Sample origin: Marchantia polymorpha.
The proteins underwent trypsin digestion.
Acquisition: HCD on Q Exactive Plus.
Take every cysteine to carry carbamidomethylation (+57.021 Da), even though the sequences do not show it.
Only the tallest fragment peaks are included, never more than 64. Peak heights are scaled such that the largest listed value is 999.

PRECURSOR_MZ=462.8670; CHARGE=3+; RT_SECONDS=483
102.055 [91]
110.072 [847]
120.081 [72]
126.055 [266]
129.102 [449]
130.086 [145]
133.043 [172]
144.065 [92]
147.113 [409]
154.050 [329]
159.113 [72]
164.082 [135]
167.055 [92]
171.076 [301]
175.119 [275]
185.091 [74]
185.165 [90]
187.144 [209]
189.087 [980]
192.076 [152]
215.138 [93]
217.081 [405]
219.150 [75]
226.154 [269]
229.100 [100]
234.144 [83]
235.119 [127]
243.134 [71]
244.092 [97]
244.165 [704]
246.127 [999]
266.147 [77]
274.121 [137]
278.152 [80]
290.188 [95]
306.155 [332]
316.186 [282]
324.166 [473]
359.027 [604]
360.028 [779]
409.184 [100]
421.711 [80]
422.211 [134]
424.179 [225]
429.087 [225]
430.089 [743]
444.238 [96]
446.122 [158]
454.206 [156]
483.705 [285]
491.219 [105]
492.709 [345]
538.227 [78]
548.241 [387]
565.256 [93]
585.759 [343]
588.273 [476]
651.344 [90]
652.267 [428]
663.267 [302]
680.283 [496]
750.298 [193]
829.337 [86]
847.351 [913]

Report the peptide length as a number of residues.
14 residues.

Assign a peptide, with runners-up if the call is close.
SESVHPSN[Deamidated]GGGSDR (prob. 99%)

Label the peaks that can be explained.
175.119 (y1), 491.219 (y5), 548.241 (y6), 663.267 (y7), 750.298 (y8), 847.351 (y9), 424.179 (y9^2+), 492.709 (y10^2+), 585.759 (y12^2+), 217.081 (b2), 829.337 (y9-H2O), 483.705 (y10-H2O^2+), 189.087 (a2), 306.155 (internal-SVH-H2O), 324.166 (internal-SVH), 102.055 (Imm-E), 110.072 (Imm-H)